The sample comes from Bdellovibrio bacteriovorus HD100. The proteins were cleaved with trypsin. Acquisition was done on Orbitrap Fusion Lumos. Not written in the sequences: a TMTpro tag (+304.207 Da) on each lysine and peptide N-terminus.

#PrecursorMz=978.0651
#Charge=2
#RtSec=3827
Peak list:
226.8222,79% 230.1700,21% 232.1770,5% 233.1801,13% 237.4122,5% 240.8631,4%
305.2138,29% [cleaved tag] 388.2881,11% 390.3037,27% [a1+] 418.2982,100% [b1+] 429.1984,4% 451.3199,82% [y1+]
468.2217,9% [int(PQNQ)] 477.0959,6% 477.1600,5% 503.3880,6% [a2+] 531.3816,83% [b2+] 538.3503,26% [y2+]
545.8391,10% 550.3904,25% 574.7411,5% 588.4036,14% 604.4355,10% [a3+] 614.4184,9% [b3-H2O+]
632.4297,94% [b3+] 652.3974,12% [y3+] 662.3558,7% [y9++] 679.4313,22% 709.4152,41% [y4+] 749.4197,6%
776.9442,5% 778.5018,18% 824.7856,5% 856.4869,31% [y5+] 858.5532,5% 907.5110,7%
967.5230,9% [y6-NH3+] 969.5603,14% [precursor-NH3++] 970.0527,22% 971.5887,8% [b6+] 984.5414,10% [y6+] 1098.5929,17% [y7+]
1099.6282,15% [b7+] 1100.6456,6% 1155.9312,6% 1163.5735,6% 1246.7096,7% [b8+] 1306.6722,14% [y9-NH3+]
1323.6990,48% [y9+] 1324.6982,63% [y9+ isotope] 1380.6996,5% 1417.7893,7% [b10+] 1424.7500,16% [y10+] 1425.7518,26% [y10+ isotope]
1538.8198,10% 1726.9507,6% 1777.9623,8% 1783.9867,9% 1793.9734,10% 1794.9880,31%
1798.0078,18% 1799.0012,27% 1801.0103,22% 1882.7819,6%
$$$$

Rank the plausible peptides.
* LITPQNQFGNSK (99%)

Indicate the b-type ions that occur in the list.
b1, b2, b3, b6, b7, b8 and b10.